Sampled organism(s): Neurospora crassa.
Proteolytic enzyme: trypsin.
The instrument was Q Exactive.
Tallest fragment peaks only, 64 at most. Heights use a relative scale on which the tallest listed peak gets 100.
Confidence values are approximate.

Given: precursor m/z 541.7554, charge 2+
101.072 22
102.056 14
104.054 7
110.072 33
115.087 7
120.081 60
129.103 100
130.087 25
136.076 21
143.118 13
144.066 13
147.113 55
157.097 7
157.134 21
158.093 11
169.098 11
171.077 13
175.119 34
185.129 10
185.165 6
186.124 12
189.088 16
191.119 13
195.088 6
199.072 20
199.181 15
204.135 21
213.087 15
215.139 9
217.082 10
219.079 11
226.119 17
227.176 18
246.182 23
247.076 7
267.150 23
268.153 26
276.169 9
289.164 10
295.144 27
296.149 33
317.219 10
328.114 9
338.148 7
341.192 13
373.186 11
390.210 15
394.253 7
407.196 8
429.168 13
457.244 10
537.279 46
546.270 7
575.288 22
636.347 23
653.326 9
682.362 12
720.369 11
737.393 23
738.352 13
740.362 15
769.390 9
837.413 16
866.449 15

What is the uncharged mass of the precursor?
It comes to 1081.496 Da, via (m/z − 1.00728) × 2.

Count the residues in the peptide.
Residues: 10.

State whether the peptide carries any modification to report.
No reportable modification.

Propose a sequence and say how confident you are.
DTETVFTGGR
Confidence: fairly confident

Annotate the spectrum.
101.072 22 n/a
102.056 14 imm. E
104.054 7 n/a
110.072 33 n/a
115.087 7 n/a
120.081 60 imm. F
129.103 100 n/a
130.087 25 n/a
136.076 21 n/a
143.118 13 n/a
144.066 13 n/a
147.113 55 n/a
157.097 7 n/a
157.134 21 n/a
158.093 11 y1-NH3
169.098 11 n/a
171.077 13 n/a
175.119 34 y1
185.129 10 n/a
185.165 6 n/a
186.124 12 n/a
189.088 16 a2
191.119 13 n/a
195.088 6 n/a
199.072 20 b2-H2O
199.181 15 n/a
204.135 21 n/a
213.087 15 n/a
215.139 9 n/a
217.082 10 b2
219.079 11 n/a
226.119 17 n/a
227.176 18 n/a
246.182 23 n/a
247.076 7 n/a
267.150 23 n/a
268.153 26 n/a
276.169 9 n/a
289.164 10 y3
295.144 27 n/a
296.149 33 n/a
317.219 10 n/a
328.114 9 b3-H2O
338.148 7 n/a
341.192 13 n/a
373.186 11 y4-NH3
390.210 15 y4
394.253 7 n/a
407.196 8 n/a
429.168 13 n/a
457.244 10 n/a
537.279 46 y5
546.270 7 n/a
575.288 22 n/a
636.347 23 y6
653.326 9 n/a
682.362 12 n/a
720.369 11 y7-NH3
737.393 23 y7
738.352 13 n/a
740.362 15 n/a
769.390 9 n/a
837.413 16 n/a
866.449 15 n/a

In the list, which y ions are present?
y1, y3, y4, y5, y6 and y7.

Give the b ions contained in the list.
b2.

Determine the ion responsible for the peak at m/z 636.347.
What appears at m/z 636.347 is y6, namely the last 6 residues (VFTGGR), charge 1+.

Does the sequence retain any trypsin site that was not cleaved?
Zero.